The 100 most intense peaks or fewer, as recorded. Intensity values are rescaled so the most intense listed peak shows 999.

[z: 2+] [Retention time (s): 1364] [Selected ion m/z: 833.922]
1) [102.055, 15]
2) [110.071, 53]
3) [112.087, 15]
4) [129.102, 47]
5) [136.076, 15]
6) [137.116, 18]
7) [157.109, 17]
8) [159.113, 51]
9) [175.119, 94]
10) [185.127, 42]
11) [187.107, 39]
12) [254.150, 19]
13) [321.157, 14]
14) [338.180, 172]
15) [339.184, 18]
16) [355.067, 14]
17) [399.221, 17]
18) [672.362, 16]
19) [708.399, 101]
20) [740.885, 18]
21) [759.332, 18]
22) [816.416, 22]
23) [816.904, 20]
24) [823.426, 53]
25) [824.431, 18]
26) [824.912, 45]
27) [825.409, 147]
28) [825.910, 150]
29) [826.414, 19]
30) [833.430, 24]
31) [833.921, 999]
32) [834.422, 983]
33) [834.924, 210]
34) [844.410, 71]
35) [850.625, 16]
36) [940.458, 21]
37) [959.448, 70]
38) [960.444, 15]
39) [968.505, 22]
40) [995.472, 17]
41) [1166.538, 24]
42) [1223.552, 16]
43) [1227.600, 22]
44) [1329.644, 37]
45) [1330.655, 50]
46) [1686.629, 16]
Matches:
#1 RVSISEGDDKIEYR, 0.90
Mods: none
Chemical formula: C70H115N21O26
Matched intensity: 87%
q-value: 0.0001
Protein: rRNA 2'-O-methyltransferase fibrillarin (FBL, P22087)
Organism: Homo sapiens
Measured neutral mass: 1665.829 Da
Peak labels: 102.055: imm. E, 112.087: imm. R-NH3, 136.076: imm. Y, 157.109: y1-H2O, 159.113: VS-CO internal, 175.119: y1, 187.107: VS internal, 321.157: y2-NH3, 338.180: y2, 339.184: y2 M+1, 672.362: b6, 708.399: y5, 816.416: a8, 823.426: y6, 824.431: y6 M+1, 824.912: prec-H2O^2, 825.409: prec-NH3^2, 825.910: prec-NH3^2 M+1, 826.414: prec-NH3^2 M+2, 833.921: prec^2, 834.422: prec^2 M+1, 834.924: prec^2 M+2, 844.410: b8, 995.472: y8, 1329.644: b12, 1330.655: b12 M+1

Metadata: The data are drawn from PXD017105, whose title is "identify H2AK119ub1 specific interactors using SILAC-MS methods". Organism of origin: Homo sapiens. SILAC-labelled 293T nuclear extract; pull-down with biotinylated H2A or H2AK119ub1 mononucleosomes on streptavidin beads; light and heavy eluates combined, in-gel digested; nano-LC-MS/MS on Easy nLC 1000 with Q Exactive. Sample conditions: strain: HEK293T; material: nuclear extract pull-down; extract: mononucleosome pull-down, in-gel digest; bait: H2AK119ub1 mononucleosome and unmodified H2A mononucleosome mixed. Cleaved with trypsin. Setup: Q Exactive, HCD.